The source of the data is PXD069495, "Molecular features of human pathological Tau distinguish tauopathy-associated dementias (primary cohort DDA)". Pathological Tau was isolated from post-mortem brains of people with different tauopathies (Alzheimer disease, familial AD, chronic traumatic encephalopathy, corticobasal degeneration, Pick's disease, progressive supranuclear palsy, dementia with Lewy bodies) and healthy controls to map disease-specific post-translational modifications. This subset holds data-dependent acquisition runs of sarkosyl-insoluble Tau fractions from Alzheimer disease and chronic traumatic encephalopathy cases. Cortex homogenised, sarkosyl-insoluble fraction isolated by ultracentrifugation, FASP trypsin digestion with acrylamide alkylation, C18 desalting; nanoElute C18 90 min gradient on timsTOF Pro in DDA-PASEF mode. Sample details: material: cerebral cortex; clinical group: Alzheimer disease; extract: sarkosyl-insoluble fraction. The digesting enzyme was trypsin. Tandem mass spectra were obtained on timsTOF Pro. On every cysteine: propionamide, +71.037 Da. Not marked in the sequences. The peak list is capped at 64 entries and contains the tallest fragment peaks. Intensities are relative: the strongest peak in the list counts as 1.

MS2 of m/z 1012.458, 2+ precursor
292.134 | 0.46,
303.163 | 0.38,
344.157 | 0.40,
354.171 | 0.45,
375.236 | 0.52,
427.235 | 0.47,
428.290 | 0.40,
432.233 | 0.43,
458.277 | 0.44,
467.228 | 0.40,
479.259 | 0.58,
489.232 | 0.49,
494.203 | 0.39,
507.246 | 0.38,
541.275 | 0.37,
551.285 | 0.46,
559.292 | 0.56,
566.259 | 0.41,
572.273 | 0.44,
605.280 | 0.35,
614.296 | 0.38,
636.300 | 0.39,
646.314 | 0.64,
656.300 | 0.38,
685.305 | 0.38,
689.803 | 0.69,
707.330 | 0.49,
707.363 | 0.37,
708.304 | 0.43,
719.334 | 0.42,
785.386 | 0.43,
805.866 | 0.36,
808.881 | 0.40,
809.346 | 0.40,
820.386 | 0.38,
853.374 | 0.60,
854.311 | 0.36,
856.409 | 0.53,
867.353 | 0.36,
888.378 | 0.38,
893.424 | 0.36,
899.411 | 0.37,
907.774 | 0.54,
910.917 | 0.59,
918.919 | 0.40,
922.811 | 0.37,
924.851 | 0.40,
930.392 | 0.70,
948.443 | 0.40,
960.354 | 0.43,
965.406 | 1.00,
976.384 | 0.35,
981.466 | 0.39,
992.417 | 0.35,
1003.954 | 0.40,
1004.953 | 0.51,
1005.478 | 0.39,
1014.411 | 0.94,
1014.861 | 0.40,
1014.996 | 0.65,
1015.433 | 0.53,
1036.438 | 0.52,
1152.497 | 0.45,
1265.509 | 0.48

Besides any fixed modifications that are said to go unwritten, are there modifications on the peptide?
None to report.

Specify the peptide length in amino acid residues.
It has 18 residues.

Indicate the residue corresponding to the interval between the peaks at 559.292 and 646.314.
Measured gap 87.022 versus residue mass 87.032: a match to serine (S).

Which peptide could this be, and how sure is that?
TLYEEAEEANDLSQQVAN
How sure: confident

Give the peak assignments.
m/z 303.163: y3
m/z 559.292: y5
m/z 646.314: y6
m/z 507.246: b4
m/z 636.300: b5
m/z 707.330: b6
m/z 965.406: b8
m/z 1036.438: b9
m/z 1265.509: b11
m/z 856.409: y8-18
m/z 489.232: b4-18
m/z 1003.954: prec-17(2+)
m/z 344.157: internal SQQ

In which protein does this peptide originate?
Neurochondrin (NCDN, Q9UBB6), residues 427 to 444.

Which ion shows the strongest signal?
You are looking at b8 at m/z 965.406, which corresponds to the first 8 residues (TLYEEAEE), charge 1+.

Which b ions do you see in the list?
b4, b5, b6, b8, b9 and b11.

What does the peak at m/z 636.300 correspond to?
The m/z 636.300 peak is b5, meaning the first 5 residues (TLYEE), charge 1+.